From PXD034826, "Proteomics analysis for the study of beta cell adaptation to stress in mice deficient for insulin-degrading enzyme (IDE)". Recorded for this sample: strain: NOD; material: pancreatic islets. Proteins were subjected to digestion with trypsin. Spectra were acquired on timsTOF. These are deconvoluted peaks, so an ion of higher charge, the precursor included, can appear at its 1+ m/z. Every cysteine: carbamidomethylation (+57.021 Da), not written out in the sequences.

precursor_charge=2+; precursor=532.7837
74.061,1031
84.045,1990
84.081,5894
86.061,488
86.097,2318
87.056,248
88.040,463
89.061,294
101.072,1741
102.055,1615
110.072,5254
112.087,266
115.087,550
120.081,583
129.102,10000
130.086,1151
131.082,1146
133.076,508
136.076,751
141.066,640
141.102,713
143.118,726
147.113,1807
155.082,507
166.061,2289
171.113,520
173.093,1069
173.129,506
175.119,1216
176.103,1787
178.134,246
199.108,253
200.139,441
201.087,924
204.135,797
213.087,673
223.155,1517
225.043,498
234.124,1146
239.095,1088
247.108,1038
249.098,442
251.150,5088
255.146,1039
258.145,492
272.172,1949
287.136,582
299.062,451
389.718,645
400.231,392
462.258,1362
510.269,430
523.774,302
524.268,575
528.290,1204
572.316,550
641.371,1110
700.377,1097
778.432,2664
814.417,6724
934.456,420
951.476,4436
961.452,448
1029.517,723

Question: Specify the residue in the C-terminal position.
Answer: Arginine, i.e. R.

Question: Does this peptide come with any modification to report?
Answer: No modification to report.

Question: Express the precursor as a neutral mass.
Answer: 1063.553 Da, the result of (m/z minus 1.00728) times 2.

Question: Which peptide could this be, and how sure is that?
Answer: LHNQNSVPR (secure)

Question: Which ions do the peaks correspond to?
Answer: 84.045 = imm(Q-NH3), 86.097 = imm(L/I), 87.056 = imm(N), 101.072 = imm(Q), 110.072 = imm(H), 112.087 = imm(R-NH3), 175.119 = y1, 223.155 = a2, 251.150 = b2, 255.146 = y2-NH3, 272.172 = y2, 523.774 = p-H2O²⁺, 524.268 = p-NH3²⁺, 572.316 = y5, 700.377 = y6, 814.417 = y7, 934.456 = y8-NH3, 951.476 = y8

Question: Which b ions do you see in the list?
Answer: b2.

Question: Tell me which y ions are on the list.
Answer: y1, y2, y5, y6, y7 and y8.

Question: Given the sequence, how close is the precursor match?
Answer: Since the calculated m/z is 532.7834, the error works out to +0.5 ppm.

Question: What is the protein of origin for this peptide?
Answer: Golgin subfamily A member 3 (Golga3, P55937), residues 1474 to 1482.